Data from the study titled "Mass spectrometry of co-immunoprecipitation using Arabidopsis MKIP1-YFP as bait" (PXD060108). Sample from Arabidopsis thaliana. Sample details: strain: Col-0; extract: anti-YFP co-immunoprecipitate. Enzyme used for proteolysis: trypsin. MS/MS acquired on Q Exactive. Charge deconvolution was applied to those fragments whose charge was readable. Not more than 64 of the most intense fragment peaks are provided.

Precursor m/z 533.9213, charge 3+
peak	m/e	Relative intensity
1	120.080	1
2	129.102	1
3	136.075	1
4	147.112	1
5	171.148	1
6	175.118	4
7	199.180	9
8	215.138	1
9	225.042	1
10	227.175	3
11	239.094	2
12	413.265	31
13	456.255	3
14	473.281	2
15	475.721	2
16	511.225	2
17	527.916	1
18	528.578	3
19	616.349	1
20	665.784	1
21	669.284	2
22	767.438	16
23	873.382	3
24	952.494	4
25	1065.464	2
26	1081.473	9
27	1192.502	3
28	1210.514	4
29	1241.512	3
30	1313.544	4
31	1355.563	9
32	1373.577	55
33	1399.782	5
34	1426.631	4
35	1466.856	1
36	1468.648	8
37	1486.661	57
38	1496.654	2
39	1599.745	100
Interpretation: ILYEMGGVPENIAR, carrying a calcium ion in place of two protons (+37.947 Da) at an undetermined site, 0.90
Protein: Large ribosomal subunit protein uL16c (rpl16, P56793); Taxon: Arabidopsis thaliana; Observed mass: 1598.742 Da
Explained peaks:
1599.745 → parent
1486.661 → y13
1373.577 → y12
1081.473 → y10
199.180 → a2
1355.563 → y12-H2O
1468.648 → y13-H2O
175.118 → y1
1210.514 → y11
1192.502 → y11-H2O
456.255 → y4-NH3
227.175 → b2
1241.512 → b11
475.721 → y9²⁺
473.281 → y4
527.916 → parent-H2O³⁺
136.075 → imm(Y)